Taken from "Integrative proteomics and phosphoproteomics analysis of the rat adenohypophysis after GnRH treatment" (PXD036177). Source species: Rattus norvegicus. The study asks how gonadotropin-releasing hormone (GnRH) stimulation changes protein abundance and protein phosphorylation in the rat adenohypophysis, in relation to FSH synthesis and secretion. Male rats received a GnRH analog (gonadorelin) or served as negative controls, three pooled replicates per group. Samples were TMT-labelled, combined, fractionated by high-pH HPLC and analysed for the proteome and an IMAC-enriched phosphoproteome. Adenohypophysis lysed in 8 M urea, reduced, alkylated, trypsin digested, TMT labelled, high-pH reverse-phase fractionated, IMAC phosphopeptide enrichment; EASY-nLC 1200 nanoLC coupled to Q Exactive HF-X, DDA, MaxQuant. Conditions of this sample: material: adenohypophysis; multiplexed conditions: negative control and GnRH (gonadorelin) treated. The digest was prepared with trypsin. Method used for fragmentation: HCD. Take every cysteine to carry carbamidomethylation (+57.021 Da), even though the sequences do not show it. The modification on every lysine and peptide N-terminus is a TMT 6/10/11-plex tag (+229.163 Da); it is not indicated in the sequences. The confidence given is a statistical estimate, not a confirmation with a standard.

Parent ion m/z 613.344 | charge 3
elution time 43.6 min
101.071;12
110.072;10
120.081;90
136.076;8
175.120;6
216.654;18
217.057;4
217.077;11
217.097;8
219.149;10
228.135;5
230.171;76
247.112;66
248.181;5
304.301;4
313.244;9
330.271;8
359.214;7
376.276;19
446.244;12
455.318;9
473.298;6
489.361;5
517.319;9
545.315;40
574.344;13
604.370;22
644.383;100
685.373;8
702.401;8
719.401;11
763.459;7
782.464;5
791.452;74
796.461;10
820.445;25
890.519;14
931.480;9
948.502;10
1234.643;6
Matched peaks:
  101.07 immonium Q
  120.08 immonium F
  228.14 int(VQ)
  230.17 cleaved tag
  247.11 y2
  359.21 b1
  446.24 b2
  455.32 int(KP)
  517.32 a3
  545.32 b3
  574.34 int(TDK)
  604.37 y3
  644.38 b4
  702.40 int(QTDK)
  719.40 y4
  763.46 a5
  791.45 b5
  796.46 b10^2
  820.45 y5
  890.52 b6
  931.48 y6-17
  948.50 y6
Suggested sequence: ESVVFVQTDKPM 99%
Modified residues: only the fixed ones; Formula: C77[13C]8H138N16[15N]2O24S; Calculated monoisotopic mass: 1837.0061 Da; Explained intensity: 81%; Bond coverage: 10 of 11; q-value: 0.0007; Neutral mass: 1837.010 Da; Stretches of unproven order: P11-M12